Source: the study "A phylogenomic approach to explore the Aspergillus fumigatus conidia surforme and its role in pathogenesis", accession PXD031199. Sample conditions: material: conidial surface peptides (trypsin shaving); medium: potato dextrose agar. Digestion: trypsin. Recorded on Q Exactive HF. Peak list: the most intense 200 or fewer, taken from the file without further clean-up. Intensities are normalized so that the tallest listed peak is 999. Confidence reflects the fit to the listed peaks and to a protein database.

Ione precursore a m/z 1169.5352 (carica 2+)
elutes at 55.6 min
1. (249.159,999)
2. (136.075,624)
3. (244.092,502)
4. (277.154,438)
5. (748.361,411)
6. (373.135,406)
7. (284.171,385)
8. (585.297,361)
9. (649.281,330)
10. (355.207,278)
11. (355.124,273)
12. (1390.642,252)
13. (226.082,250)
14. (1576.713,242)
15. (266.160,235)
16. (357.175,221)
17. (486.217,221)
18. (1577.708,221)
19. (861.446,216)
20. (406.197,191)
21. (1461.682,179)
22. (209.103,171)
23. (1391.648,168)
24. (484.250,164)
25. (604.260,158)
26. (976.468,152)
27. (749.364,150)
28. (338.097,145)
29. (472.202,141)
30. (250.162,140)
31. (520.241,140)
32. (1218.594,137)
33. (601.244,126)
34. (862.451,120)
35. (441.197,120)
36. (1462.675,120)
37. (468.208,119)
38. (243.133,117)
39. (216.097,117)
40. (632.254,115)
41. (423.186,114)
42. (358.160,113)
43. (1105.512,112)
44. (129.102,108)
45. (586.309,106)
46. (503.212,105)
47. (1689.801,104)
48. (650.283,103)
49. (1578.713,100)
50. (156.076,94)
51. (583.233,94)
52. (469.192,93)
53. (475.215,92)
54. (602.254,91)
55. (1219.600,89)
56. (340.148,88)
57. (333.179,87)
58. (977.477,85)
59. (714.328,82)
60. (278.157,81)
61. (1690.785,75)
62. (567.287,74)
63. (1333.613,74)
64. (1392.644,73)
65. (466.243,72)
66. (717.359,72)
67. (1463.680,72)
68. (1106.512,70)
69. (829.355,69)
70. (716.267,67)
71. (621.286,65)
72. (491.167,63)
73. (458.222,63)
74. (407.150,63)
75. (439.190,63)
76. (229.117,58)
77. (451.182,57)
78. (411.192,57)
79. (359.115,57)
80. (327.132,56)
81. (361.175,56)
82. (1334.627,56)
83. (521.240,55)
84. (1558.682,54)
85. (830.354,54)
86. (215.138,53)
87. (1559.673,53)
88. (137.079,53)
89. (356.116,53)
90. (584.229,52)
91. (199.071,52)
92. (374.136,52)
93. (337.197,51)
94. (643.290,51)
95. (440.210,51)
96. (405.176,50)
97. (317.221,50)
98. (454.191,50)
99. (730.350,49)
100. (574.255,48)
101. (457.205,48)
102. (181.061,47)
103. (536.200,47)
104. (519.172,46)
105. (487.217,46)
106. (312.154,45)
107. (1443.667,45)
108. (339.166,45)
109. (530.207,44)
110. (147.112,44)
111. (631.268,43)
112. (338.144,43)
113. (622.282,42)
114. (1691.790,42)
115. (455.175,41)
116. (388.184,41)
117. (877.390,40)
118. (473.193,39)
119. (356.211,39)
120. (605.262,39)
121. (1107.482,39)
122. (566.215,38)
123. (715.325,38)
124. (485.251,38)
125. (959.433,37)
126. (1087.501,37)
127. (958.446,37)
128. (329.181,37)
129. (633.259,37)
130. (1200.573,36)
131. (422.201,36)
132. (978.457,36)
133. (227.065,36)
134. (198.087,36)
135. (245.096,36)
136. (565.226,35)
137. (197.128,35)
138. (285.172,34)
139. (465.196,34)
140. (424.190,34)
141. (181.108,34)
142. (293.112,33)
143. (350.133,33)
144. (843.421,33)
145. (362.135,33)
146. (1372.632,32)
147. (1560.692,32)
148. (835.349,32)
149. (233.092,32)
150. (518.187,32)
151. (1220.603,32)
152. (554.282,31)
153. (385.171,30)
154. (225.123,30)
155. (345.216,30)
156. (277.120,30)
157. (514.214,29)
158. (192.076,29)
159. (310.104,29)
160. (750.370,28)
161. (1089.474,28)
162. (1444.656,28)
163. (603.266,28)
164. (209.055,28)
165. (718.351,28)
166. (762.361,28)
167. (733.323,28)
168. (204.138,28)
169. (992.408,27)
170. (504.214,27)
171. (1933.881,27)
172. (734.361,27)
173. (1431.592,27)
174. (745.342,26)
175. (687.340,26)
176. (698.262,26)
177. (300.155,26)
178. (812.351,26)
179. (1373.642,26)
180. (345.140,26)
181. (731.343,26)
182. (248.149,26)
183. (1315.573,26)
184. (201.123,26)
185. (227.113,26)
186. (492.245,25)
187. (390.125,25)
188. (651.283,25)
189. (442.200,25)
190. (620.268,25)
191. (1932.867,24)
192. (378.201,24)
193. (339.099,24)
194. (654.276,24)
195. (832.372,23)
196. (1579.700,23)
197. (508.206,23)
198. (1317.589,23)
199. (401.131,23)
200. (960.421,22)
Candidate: YIENEIDAGDLEDIYTEAHK (confidence 0.99)
Chemical formula: C102H152N24O39; Share of listed intensity explained: 72%; Bond coverage: 18 of 19; Measured neutral mass: 2337.056 Da; Order not shown by the fragments: Y1-I2
Peak assignments: 249.159: a2, 136.075: imm Y, 244.092: int(EN), 277.154: b2, 748.361: y6, 373.135: int(ENE), 284.171: y2, 585.297: y5, 649.281: b5, 355.207: y3, 355.124: int(ENE-H2O), 1390.642: y12, 226.082: int(EN-H2O), 1576.713: y14, 266.160: y2-H2O, 357.175: int(IEN), 486.217: int(IENE), 1577.708: y14+i, 861.446: y7, 406.197: b3, 1461.682: y13, 209.103: int(AH), 1391.648: y12+i, 484.250: y4, 976.468: y8, 749.364: y6+i, 472.202: int(NEID), 250.162: a2+i, 520.241: b4, 1218.594: y10, 862.451: y7+i, 1462.675: y13+i, 243.133: int(IE), 216.097: int(EN-CO), 632.254: b5-NH3, 358.160: int(EID), 1105.512: y9, 129.102: y1-H2O, 503.212: b4-NH3, 1689.801: y15, 650.283: b5+i, 1578.713: y14+2i, 1219.600: y10+i, 340.148: int(EID-H2O), 977.477: y8+i, 278.157: b2+i, 567.287: y5-H2O, 1333.613: y11, 1392.644: y12+2i, 466.243: y4-H2O, 1463.680: y13+2i, 1106.512: y9+i, 621.286: a5, 439.190: int(TEAH), 229.117: int(ID), 1334.627: y11+i, 521.240: b4+i, 1558.682: y14-H2O, 215.138: int(IE-CO), 1559.673: y14-H2O+i, 137.079: imm Y+i, 374.136: int(ENE)+i, 337.197: y3-H2O, 730.350: y6-H2O, 487.217: int(IENE)+i, 1443.667: y13-H2O, 339.166: int(IEN-H2O), 147.112: y1, 631.268: b5-H2O, 338.144: int(EAH), 388.184: b3-H2O, 877.390: b7, 356.211: y3+i, 485.251: y4+i, 959.433: y8-NH3, 1087.501: y9-H2O, 633.259: b5-NH3+i, 1200.573: y10-H2O, 245.096: int(EN)+i, 285.172: y2+i, 465.196: int(YTEA), 181.108: int(AH-CO), 1372.632: y12-H2O, 1220.603: y10+2i, 225.123: int(IE-H2O), 750.370: y6+2i, 762.361: b6, 504.214: b4-NH3+i, 1933.881: y17+i, 745.342: b6-NH3, 300.155: int(IDA), 1373.642: y12-H2O+i, 731.343: y13^2, 201.123: int(ID-CO), 492.245: a4, 651.283: b5+2i, 1932.867: y17, 378.201: a3